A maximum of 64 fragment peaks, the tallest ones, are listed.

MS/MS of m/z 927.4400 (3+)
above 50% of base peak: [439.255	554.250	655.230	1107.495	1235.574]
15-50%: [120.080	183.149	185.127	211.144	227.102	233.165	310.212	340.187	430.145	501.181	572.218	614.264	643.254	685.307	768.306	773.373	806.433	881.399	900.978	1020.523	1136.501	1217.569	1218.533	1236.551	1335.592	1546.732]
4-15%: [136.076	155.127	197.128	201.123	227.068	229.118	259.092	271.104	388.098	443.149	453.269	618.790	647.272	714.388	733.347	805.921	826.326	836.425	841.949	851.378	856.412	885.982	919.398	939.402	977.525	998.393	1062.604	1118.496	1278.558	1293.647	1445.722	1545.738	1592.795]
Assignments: y2 = 271.104 | y4 = 443.149 | y6 = 655.230 | y7 = 768.306 | y8 = 881.399 | y10 = 1107.495 | y10(2+) = 554.250 | y11 = 1236.551 | y12 = 1335.592 | y14 = 1545.738 | y14(2+) = 773.373 | b7 = 851.378 | b10 = 1136.501 | b11 = 1235.574 | b13 = 1445.722 | b10-H2O = 1118.496 | b11-H2O = 1217.569 | b11-NH3 = 1218.533 | int. PI-CO = 183.149 | int. VP = 197.128 | int. SI = 201.123 | int. PI = 211.144 | int. EP = 227.102 | int. VE = 229.118 | int. IVP = 310.212 | int. PEI = 340.187 | int. PIVE = 439.255 | int. PEIL = 453.269 | immonium Y = 136.076 | y14 isotope = 1546.732
Peptide call: YASIC[Carbamidomethyl]QQN[Deamidated]GIVPIVEPEILPDGDHD
Match probability: 85%
PTMs: carbamidomethylation on C5 and deamidation on N8
Elemental formula: C121H186N30O43S
Mass error: -1.0 ppm
Intensity explained: 68%
Cleavages seen: 11 of 24
Measured neutral mass: 2779.298 Da

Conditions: The sample analysed here came from Homo sapiens. The spectra were recorded with HCD fragmentation.